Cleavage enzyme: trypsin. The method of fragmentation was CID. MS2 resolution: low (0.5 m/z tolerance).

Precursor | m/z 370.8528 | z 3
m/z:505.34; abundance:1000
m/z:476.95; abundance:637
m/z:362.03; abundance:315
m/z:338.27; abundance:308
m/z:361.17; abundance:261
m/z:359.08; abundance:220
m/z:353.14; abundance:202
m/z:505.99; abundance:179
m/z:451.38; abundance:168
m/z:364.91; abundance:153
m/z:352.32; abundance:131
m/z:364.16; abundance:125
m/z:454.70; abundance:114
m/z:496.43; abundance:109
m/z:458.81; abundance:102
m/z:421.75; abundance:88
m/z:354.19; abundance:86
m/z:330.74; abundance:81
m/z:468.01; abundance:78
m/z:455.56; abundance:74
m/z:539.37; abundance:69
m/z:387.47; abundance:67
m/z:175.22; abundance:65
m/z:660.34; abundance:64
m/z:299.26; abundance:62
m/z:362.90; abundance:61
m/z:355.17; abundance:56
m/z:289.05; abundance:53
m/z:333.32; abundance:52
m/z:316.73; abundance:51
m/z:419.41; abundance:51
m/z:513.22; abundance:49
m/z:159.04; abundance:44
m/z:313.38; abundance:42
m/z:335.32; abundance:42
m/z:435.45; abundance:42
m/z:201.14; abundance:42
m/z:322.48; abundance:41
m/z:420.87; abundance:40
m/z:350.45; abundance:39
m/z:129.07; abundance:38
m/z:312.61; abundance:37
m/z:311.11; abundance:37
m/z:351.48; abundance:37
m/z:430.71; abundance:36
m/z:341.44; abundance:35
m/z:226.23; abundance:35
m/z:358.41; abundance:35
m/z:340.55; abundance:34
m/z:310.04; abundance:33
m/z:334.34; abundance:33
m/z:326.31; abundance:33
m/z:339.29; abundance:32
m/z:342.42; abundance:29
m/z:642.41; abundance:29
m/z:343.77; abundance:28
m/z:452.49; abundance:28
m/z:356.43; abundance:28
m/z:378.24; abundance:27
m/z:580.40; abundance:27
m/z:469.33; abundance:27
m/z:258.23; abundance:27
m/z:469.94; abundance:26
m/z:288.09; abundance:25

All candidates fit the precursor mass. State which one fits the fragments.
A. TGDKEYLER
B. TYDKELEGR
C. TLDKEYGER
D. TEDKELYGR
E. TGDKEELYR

Best fit: E
b and y ion matches: 8 for A, 3 for B, 3 for C, 3 for D and 14 for E.

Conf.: 99%
Assignments:
- y8++, 505.34
- y7++, 476.95
- y2, 338.27
- y3, 451.38
- precursor-H2O+++, 364.91
- y8-H2O++, 496.43
- b6++, 330.74
- y1, 175.22
- b6, 660.34
- y3 iso1, 452.49
- y4, 580.40